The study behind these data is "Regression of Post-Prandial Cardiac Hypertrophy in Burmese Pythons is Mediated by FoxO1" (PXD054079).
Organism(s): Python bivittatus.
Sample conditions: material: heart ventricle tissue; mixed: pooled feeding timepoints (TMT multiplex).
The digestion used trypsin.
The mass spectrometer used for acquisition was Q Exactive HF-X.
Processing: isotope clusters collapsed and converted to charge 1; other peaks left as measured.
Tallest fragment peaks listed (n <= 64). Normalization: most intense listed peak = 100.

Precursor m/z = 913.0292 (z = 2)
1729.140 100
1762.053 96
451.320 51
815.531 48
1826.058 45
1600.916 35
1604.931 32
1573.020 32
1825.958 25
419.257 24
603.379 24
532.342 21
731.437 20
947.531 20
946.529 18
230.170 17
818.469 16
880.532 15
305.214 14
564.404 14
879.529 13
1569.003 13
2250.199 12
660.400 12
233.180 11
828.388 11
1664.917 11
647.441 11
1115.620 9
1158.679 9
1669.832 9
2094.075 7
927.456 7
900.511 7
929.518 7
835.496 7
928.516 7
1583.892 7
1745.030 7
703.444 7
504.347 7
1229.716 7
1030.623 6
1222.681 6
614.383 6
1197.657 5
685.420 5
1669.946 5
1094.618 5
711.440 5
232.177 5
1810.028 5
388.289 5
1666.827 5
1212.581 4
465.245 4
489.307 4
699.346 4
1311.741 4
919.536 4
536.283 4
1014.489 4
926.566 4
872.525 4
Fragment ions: y1 +K[TMTpro] (451.320), y2 +I (564.404), y3 +M[Oxidation] (711.440), y5 +PA (879.529), y7 +SQ (1094.618), y9 +GA (1222.681), b1 +[TMTpro]-N (419.257), b2 +L (532.342), b3 +A (603.379), b4 +G (660.400), b5 +A (731.437), b6 +S (818.469), b7 +Q (946.529), y3-CH4SO (647.441), y5-CH4SO (815.531), y7-CH4SO (1030.623), y9-CH4SO (1158.679), y10-CH4SO (1229.716), b7-H2O (928.516), b10-CH4SO (1197.657), a2 (504.347), a5 (703.444), intact tag (305.214), y5 M+1 (880.532), b7-H2O M+1 (929.518), b7 M+1 (947.531)
Suggested sequence: [TMTpro]-NLAGASQPAM[Oxidation]IK[TMTpro] (firm)
Molecular formula: C67[13C]14H139N17[15N]4O23S
Monoisotopic mass: 1824.0424 Da
Error: +0.8 ppm
Share of listed intensity explained: 41%
Bond coverage: 10 of 11
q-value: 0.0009
Protein's organism: Python bivittatus
Peptide ends: one end was not made by the enzyme